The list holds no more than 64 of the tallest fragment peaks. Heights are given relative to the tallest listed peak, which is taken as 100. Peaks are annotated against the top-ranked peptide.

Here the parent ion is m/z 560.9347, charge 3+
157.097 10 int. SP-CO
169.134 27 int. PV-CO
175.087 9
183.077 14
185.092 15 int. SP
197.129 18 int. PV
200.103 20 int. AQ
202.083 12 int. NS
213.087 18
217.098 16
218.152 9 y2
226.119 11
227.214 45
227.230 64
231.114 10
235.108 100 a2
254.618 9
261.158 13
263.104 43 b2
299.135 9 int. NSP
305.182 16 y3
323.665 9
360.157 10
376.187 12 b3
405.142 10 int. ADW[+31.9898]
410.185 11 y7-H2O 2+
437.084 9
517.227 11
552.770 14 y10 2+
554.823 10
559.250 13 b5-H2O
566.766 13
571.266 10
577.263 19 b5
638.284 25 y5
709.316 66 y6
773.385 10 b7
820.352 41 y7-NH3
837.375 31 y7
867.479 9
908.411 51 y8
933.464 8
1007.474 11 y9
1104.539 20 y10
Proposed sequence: DFINSPVAQADW[+31.9898]SAK
ID confidence: 90%
Chemical formula: C74H109N19O26; Theoretical neutral mass: 1679.7791 Da; Bond coverage: 10 of 14; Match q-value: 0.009; Residues whose order the peaks leave open: D1-F2, N4-S5, D11-W12, A14-K15

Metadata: Organism(s): Danio rerio. The proteins were cleaved with trypsin. Fragment ions were generated by HCD.